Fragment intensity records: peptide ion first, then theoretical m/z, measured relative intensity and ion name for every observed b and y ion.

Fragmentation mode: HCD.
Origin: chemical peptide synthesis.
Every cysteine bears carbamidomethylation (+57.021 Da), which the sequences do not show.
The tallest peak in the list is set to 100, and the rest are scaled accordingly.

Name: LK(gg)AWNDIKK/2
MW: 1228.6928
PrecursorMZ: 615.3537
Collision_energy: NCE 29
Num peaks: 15
147.113 18 y1
275.208 18 y2
356.229 16 b2
388.292 12 y3
427.266 8 b3
503.319 4 y4
558.812 39 y8^2
613.346 4 b4
617.362 11 y5
803.441 26 y6
842.416 14 b6
874.478 100 y7
955.500 11 b7
1083.595 3 b8
1116.616 7 y8

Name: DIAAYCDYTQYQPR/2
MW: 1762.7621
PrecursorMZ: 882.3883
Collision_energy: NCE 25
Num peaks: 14
229.118 55 b2
272.172 78 y2
300.155 100 b3
371.193 47 b4
400.230 24 y3
534.256 20 b5
563.294 31 y4
615.764 25 y9^2
697.296 53 y10^2
792.400 25 y6
1070.490 38 y8
1230.521 82 y9
1393.584 74 y10
1464.621 25 y11

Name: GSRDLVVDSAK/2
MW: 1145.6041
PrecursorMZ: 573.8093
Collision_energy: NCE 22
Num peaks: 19
147.113 34 y1
218.150 17 y2
301.162 6 b3
305.182 100 y3
416.189 9 b4
420.209 16 y4
421.722 3 b8^2
465.238 6 b9^2
501.783 3 y9^2
519.277 10 y5
529.273 4 b5
618.346 4 y6
628.341 11 b6
727.410 15 b7
731.430 8 y7
842.437 89 b8
846.457 5 y8
929.469 10 b9
1000.506 38 b10

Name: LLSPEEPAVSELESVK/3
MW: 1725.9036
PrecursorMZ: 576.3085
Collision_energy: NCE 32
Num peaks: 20
147.113 9 y1
227.175 4 b2
246.181 4 y2
333.213 12 y3
396.211 5 y7^2
445.745 3 y8^2
462.256 13 y4
529.790 4 y10^2
540.303 2 b5
575.340 37 y5
669.345 10 b6
704.383 20 y6
707.359 1 y13^2
791.415 100 y7
837.435 17 b8
890.483 20 y8
936.504 2 b9
961.520 4 y9
1058.573 3 y10
1152.578 1 b11

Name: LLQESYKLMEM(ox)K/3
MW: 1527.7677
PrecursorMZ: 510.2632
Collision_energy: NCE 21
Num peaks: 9
227.175 18 b2
294.148 2 y2
355.234 2 b3
523.256 3 y8^2
554.231 2 y4
587.778 12 y9^2
651.807 100 y10^2
667.315 1 y5
708.349 33 y11^2

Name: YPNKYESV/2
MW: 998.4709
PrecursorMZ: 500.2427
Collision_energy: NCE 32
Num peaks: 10
118.086 18 y1
205.118 25 y2
261.123 11 b2
418.711 100 y7^2
503.261 14 b4
625.319 16 y5
739.362 30 y6
795.367 14 b6
836.415 43 y7
882.399 8 b7

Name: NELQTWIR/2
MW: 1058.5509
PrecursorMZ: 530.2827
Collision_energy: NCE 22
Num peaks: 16
175.119 15 y1
244.093 90 b2
288.203 12 y2
352.198 1 y5^2
357.177 44 b3
408.740 9 y6^2
473.261 4 y7^2
474.282 18 y3
485.235 10 b4
575.330 48 y4
586.283 5 b5
703.389 77 y5
772.362 2 b6
816.473 100 y6
885.446 2 b7
945.515 2 y7

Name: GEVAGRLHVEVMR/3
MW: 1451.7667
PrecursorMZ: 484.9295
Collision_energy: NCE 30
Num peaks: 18
175.119 13 y1
187.071 26 b2
286.140 6 b3
385.703 2 y6^2
405.228 5 y3
410.725 7 b8^2
460.259 6 b9^2
524.780 1 b10^2
534.270 13 y4
548.806 28 y9^2
570.299 6 b6
584.324 100 y10^2
633.339 12 y5
633.859 80 y11^2
683.383 1 b7
770.398 1 y6
820.442 3 b8
883.482 3 y7

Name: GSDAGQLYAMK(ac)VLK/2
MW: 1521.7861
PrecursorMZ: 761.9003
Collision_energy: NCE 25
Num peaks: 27
145.061 2 b2
147.113 8 y1
260.088 20 b3
260.197 11 y2
331.125 16 b4
359.265 9 y3
388.146 10 b5
516.205 13 b6
529.371 13 y4
568.331 2 y9^2
596.842 1 y10^2
629.289 21 b7
632.360 3 y11^2
660.411 18 y5
689.874 2 y12^2
731.448 46 y6
792.352 8 b8
863.389 4 b9
894.512 100 y7
994.430 3 b10
1007.596 70 y8
1135.654 19 y9
1164.535 3 b11
1192.676 42 y10
1263.713 7 y11
1376.688 3 b13
1378.740 1 y12

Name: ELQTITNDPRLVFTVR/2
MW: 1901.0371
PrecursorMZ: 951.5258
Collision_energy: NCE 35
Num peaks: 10
175.119 9 y1
371.193 2 b3
472.240 3 b4
494.309 100 y8^2
522.303 2 y4
621.372 2 y5
734.456 3 y6
887.005 2 y15^2
915.442 2 b8
987.610 15 y8

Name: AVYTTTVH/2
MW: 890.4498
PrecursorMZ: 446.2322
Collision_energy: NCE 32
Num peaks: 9
156.077 100 y1
171.113 33 b2
255.145 29 y2
334.176 2 b3
356.193 18 y3
361.179 2 y6^2
457.241 36 y4
558.288 43 y5
721.352 43 y6

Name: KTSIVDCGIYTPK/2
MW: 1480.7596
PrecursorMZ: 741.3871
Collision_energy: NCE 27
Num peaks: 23
147.113 5 y1
230.150 26 b2
244.166 100 y2
317.182 3 b3
345.213 27 y3
430.266 12 b4
508.277 10 y4
529.334 14 b5
619.808 6 b11^2
644.361 38 b6
677.340 5 y12^2
678.382 10 y6
804.392 3 b7
838.413 37 y7
953.440 56 y8
974.498 24 b9
1052.508 65 y9
1137.561 15 b10
1165.592 15 y10
1238.609 56 b11
1252.624 62 y11
1335.661 6 b12
1353.672 44 y12